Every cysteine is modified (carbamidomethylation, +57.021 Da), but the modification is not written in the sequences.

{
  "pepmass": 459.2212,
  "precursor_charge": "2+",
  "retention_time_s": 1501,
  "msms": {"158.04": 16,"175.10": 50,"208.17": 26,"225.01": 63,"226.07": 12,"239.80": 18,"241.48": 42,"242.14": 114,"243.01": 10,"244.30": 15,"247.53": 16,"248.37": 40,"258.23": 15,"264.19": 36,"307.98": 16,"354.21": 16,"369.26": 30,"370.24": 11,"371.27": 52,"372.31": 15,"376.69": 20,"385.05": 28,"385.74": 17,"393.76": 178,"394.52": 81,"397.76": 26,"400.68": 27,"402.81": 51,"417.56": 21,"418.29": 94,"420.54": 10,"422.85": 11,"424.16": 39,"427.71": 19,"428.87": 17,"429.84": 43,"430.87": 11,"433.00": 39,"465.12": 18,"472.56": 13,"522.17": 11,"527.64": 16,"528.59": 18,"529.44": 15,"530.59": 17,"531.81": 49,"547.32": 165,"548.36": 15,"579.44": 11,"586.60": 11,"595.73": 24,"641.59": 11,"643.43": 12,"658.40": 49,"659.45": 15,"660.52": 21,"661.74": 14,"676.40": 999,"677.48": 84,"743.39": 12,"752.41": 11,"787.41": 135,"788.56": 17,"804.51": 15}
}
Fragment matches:
175.10,y1 +R
418.29,y3 +NE
547.32,y4 +E
676.40,y5 +E
402.81,y6++ +Q
242.14,b2 +LQ
371.27,b3 +E
658.40,y5-H2O
787.41,y6-NH3
393.76,y6-H2O++
372.31,b3 isotope
548.36,y4 isotope
659.45,y5-H2O isotope
677.48,y5 isotope
788.56,y6-NH3 isotope
Candidate: LQEENER 0.80

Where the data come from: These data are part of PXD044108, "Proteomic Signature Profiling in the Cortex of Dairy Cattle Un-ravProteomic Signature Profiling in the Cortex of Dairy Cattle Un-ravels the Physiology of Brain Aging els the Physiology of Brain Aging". Organism: Bos taurus. Experimental condition: material: brain cortex; health: healthy; treatment: adult (7-12 years). Protease: trypsin. Tandem mass spectra were obtained on LTQ Orbitrap by means of CID fragmentation. The fragment scans are low resolution (about ±0.5 m/z).